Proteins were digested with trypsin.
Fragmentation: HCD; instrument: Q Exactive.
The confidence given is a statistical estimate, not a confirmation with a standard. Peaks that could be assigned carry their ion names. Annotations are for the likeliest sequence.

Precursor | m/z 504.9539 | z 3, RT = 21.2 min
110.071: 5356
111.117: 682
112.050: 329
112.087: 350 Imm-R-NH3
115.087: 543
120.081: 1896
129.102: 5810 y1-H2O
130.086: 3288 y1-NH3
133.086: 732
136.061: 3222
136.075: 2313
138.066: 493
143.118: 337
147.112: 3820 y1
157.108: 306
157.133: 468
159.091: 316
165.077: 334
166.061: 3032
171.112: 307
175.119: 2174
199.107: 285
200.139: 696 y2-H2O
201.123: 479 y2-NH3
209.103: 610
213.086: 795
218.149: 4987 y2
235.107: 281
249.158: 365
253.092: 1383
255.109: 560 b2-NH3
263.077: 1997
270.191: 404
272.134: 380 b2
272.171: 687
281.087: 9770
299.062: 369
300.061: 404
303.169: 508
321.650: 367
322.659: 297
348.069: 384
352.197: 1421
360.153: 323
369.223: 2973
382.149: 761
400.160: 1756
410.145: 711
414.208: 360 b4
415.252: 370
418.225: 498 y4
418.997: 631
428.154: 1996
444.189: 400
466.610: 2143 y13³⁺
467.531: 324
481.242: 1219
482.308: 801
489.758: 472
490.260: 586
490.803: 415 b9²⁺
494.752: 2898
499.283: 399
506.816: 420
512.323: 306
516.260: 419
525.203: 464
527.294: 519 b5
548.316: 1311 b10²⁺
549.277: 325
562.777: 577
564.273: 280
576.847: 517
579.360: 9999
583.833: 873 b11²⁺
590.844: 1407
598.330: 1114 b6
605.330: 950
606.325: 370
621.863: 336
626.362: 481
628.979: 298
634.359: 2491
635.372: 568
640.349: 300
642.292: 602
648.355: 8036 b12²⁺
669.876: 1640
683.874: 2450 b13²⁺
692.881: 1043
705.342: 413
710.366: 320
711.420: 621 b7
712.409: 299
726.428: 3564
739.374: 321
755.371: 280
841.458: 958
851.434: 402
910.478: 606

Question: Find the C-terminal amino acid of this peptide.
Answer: K (lysine).

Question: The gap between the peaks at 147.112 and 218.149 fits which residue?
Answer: The spacing comes out at 71.037. That corresponds to alanine (A), residue mass 71.037.

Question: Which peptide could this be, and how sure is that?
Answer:
1. DRAALAIIRDAEAK	near certain, 99%